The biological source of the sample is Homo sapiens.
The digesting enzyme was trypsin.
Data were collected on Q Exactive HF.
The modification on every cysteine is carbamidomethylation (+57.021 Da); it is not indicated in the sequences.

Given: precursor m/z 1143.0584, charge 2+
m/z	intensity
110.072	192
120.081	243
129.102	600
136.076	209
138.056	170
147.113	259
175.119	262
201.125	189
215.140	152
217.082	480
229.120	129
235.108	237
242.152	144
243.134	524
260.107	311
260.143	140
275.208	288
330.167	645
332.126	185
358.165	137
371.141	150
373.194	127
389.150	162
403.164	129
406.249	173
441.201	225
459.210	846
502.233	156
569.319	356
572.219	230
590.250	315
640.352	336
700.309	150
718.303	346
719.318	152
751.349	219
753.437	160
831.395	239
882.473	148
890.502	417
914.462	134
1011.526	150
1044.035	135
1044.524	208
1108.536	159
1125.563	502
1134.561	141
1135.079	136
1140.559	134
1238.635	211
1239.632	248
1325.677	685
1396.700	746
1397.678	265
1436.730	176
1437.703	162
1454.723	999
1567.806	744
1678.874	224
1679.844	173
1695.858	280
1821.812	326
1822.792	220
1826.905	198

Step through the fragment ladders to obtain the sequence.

The precursor m/z of 1143.0584 at charge 2+ translates to a neutral mass of 2284.102 Da.

Beginning at water plus a proton (19.018), read the y ions from the C-terminus:
y1 147.113: +128.095 = K
y2 275.208: +128.095 = K
y3 406.249: +131.041 = M
y4 569.319: +163.070 = Y
y5 640.352: +71.033 = A
y6 753.437: +113.085 = L/I
y7 882.473: +129.036 = E
y8 1011.526: +129.053 = E
y9 1125.563: +114.037 = N
y10 1238.635: +113.072 = L/I
y11 1325.677: +87.042 = S
y12 1454.723: +129.046 = E
y13 1567.806: +113.083 = L/I
y14 1695.858: +128.052 = Q
y15 1826.905: +131.047 = M
MH+ exceeds the last y ion by 458.20, corresponding to a gap, left open

Here is the b series, read from the N-terminus and starting from a proton (1.007):
b2 217.082: +216.075 = a gap consistent with D + T, or E + S
b3 330.167: +113.085 = L/I
b4 459.210: +129.043 = E
b5 590.250: +131.040 = M
b6 718.303: +128.053 = Q
b7 831.395: +113.092 = L/I

These steps get as far as [216.075 Da]LEMQLESLNEELAYMKK, leaving the gaps open. L = Leu or Ile.

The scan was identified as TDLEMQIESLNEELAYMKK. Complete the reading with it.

216.075: TD, 216.075 by calculation
Total: 2284.097 Da calculated, 2284.102 Da from the precursor.

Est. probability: 99%
Fragment matches: y1 (147.113), y2 (275.208), y3 (406.249), y4 (569.319), y5 (640.352), y6 (753.437), y7 (882.473), y8 (1011.526), y9 (1125.563), y10 (1238.635), y11 (1325.677), y12 (1454.723), y13 (1567.806), y14 (1695.858), y15 (1826.905), b2 (217.082), b3 (330.167), b4 (459.210), b5 (590.250), b6 (718.303), b7 (831.395), y1-H2O (129.102), y9-NH3 (1108.536), y12-H2O (1436.730), y12-NH3 (1437.703), b4-H2O (441.201), int SL (201.125), int LE-CO (215.140), int DL (229.120), int AY (235.108), int QI (242.152), int LE (243.134), int MQ (260.107), int MK (260.143), int EMQ-H2O (371.141), int MQI (373.194), int EMQ (389.150), int LEMQ (502.233), Y immonium (136.076), y10 13C (1239.632)